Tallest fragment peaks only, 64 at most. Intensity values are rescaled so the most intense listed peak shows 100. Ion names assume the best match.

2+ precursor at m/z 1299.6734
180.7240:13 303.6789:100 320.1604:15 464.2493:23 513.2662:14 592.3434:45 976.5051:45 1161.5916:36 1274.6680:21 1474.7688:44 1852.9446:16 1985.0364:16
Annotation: 976.5051 = y9 | 592.3434 = y5 | 1161.5916 = y11 | 464.2493 = y4 | 1274.6680 = y12 | 320.1604 = b3 | 513.2662 = PTADK internal
Best match: YVGLNLSDYVSIINAPTADKPYGK (confidence 90%)
Modified residues: none
Formula: C119H184N28O37
Calculated mass: 2597.3377 Da
Mass error: -2.1 ppm
Organism: Streptococcus mutans
Measured neutral mass: 2597.332 Da
Residues the ladder does not order: Y1-G3, L4-I12, N14-A15, P16-D19, P21-K24

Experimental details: The origin of the sample is Streptococcus mutans serotype C. Peptides were generated by digestion with trypsin. Spectra were acquired on Q Exactive HF.